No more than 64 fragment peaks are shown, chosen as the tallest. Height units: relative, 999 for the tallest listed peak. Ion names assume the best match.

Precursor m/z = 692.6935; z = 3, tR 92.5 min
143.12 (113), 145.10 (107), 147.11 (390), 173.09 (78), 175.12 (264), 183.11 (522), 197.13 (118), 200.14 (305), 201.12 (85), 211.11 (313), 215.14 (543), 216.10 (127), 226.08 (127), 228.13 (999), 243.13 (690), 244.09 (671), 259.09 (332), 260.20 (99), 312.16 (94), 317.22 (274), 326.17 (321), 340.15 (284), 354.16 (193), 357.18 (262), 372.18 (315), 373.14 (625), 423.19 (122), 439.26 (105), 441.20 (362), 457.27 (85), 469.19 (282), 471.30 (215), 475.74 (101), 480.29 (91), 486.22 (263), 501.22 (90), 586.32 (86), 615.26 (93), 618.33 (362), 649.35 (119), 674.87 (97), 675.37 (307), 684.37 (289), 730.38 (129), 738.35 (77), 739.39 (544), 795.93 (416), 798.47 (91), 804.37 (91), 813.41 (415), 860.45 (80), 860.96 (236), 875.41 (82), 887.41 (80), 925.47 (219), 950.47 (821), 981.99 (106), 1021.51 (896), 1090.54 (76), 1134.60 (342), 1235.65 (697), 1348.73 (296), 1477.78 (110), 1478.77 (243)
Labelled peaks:
  147.11 y1
  260.20 y2
  317.22 y3
  480.29 y4
  684.37 y6
  813.41 y7
  950.47 y8
  475.74 y8++
  1021.51 y9
  1134.60 y10
  1235.65 y11
  618.33 y11++
  1348.73 y12
  674.87 y12++
  1477.78 y13
  739.39 y13++
  795.93 y14++
  860.45 y15++
  981.99 y17++
  228.13 b2
  357.18 b3
  486.22 b4
  730.38 y13-H2O++
  211.11 b2-NH3
  340.15 b3-NH3
  469.19 b4-NH3
  200.14 a2
  197.13 internal-IT-H2O
  215.14 internal-IT
  216.10 internal-NE-CO
  226.08 internal-NE-H2O
  243.13 internal-EI
  244.09 internal-NE
  259.09 internal-EE
  354.16 internal-EEI-H2O
  372.18 internal-EEI
  373.14 internal-NEE
  457.27 internal-IEIT
  501.22 internal-EEIE
Peptide: INEEIEITLAHEGFYGIK
Confidence: 99%
Bond coverage: 16 of 17; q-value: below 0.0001; Organism: Paracoccus denitrificans

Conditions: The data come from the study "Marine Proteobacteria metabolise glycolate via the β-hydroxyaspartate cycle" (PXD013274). Biological source: Paracoccus denitrificans PD1222. Conditions of this sample: strain: PD1222; material: cells; time: mid-exponential phase; extract: SDS lysate, tryptic peptides (SP3). Proteolysis was carried out with trypsin. The instrument in this experiment was Q Exactive.